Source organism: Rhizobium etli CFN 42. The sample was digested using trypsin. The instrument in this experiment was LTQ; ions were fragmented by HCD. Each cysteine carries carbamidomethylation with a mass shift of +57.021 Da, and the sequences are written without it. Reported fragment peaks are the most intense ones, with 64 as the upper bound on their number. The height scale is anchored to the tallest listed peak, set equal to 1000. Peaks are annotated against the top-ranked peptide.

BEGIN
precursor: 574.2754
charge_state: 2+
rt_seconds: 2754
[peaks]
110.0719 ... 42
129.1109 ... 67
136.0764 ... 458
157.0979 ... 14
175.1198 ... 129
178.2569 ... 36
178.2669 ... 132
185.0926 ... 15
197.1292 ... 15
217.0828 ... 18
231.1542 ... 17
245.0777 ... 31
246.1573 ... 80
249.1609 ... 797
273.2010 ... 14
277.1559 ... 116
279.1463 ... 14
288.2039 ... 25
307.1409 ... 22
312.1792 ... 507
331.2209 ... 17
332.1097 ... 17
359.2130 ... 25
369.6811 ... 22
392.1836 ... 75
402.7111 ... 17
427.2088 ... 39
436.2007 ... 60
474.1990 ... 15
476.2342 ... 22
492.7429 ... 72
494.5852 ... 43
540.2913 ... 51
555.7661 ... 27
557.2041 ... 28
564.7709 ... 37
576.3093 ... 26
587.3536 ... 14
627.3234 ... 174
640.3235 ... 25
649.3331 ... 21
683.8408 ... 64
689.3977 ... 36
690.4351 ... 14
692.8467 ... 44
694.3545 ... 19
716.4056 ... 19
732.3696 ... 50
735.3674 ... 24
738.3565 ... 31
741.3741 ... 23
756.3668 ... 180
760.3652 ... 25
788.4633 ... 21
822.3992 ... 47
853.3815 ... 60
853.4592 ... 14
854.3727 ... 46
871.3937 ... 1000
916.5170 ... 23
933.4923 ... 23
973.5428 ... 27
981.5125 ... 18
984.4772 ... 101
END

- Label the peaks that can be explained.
  110.0719  imm(H)
136.0764  imm(Y)
175.1198  y_1
217.0828  int ES
245.0777  int DE
249.1609  a_2
277.1559  b_2
312.1792  y_2
332.1097  int DES
369.6811  y_6-H2O^2
392.1836  b_3
427.2088  y_3
436.2007  y_7^2
492.7429  y_8^2
540.2913  y_4
627.3234  y_5
738.3565  y_6-H2O
756.3668  y_6
853.3815  y_7-H2O
854.3727  y_7-NH3
871.3937  y_7
984.4772  y_8

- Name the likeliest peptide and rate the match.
  YIDESLDHR
Reliability: confident

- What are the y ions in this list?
  y1, y2, y3, y4, y5, y6, y7 and y8.

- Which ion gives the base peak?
  The annotation at m/z 871.3937 is y_7, which stands for the last 7 residues (DESLDHR), charge 1+.

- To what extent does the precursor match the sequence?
  That is an error of +5.0 ppm, since the calculated m/z is 574.2726.

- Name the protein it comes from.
  6-carboxy-5,6,7,8-tetrahydropterin synthase (exsC, Q2K3W9), residues 63 to 71.